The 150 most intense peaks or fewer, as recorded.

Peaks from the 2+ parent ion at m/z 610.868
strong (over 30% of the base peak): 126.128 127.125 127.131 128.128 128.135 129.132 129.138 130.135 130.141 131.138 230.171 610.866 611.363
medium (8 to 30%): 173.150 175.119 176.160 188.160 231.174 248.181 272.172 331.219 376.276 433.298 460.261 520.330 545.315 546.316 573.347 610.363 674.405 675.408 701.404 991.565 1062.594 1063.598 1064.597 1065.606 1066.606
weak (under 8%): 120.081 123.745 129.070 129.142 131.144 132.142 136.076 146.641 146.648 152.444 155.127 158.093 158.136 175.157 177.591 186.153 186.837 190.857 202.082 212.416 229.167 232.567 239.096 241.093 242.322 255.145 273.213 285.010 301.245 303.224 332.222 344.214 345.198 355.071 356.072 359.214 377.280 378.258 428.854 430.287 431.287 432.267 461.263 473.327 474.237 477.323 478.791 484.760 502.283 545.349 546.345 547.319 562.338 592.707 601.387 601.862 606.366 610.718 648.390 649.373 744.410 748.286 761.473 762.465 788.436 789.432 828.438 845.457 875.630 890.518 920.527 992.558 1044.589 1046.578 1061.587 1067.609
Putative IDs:
  [+229.1629]-TELQSGK[+229.1629], secure, 99%
Mods: a TMT 6/10/11-plex tag on the N-terminus and a TMT 6/10/11-plex tag on K7
Formula: C47[13C]8H95N11[15N]2O17
Calculated monoisotopic mass: 1219.7178 Da
Intensity explained: 73%
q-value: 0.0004
Source protein: Transcription factor SOX-10 (Sox10, Q04888)
Order not shown by the fragments: none
Marked peaks: {"126.128": "tag reporter", "127.125": "tag reporter", "127.131": "tag reporter", "128.128": "tag reporter", "128.135": "tag reporter", "129.132": "tag reporter", "129.138": "tag reporter", "129.142": "tag reporter", "130.135": "tag reporter", "130.141": "tag reporter", "131.138": "tag reporter", "131.144": "tag reporter", "132.142": "tag reporter iso1", "230.171": "cleaved tag", "231.174": "cleaved tag iso1", "303.224": "a1", "331.219": "b1", "332.222": "b1 iso1", "376.276": "y1", "377.280": "y1 iso1", "432.267": "a2", "433.298": "y2", "460.261": "b2", "461.263": "b2 iso1", "520.330": "y3", "545.349": "a3", "573.347": "b3", "601.862": "precursor-H2O++", "610.866": "precursor++", "611.363": "precursor++ iso1", "648.390": "y4", "701.404": "b4", "761.473": "y5", "788.436": "b5", "828.438": "b6-NH3", "845.457": "b6", "890.518": "y6"}

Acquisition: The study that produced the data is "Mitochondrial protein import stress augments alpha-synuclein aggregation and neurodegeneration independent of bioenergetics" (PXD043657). In terms of species, the sample is from Mus musculus. Proteins were subjected to digestion with trypsin. Measured on Orbitrap Fusion Lumos.